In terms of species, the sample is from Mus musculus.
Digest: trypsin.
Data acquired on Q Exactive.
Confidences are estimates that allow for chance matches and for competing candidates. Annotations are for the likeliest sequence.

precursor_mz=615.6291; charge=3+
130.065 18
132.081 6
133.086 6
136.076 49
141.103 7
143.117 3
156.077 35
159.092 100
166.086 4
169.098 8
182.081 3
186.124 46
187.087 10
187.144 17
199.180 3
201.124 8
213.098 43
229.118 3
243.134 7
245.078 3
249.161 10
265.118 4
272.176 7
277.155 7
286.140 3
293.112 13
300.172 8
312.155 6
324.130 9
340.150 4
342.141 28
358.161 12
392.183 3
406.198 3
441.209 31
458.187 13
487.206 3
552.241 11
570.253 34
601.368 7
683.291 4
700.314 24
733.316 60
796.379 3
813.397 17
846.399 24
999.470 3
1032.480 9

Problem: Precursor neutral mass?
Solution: 1843.865 Da [(m/z − 1.00728) × 3].

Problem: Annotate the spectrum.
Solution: Imm-Y (136.076) | y_1 (156.077) | Imm-W (159.092) | a_2 (186.124) | internal VE-CO (201.124) | y_2 (213.098) | internal VE (229.118) | internal IE (243.134) | internal ED (245.078) | internal LY-CO (249.161) | internal YE-CO (265.118) | internal LW-CO (272.176) | internal LY (277.155) | internal VEG (286.140) | internal YE (293.112) | internal LW (300.172) | y_3-H2O (324.130) | internal EDI-H2O (340.150) | y_3 (342.141) | internal EDI (358.161) | internal YEV (392.183) | internal LYE (406.198) | y_4 (441.209) | b_4 (458.187) | internal EDIE (487.206) | y_5-H2O (552.241) | y_5 (570.253) | b_6-NH3 (683.291) | b_6 (700.314) | y_6 (733.316) | b_7-NH3 (796.379) | b_7 (813.397) | y_7 (846.399) | b_8 (999.470) | y_8 (1032.480)

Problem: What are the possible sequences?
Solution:
#1 NVEDIELWLYEVEGH | almost certain

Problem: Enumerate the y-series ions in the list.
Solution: y1, y2, y3, y4, y5, y6, y7 and y8.

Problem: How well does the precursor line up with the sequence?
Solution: The m/z should be 615.6282 in theory, so the error is +1.4 ppm.

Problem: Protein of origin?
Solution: Spectrin alpha chain, non-erythrocytic 1 (Sptan1, P16546), residues 686 to 700.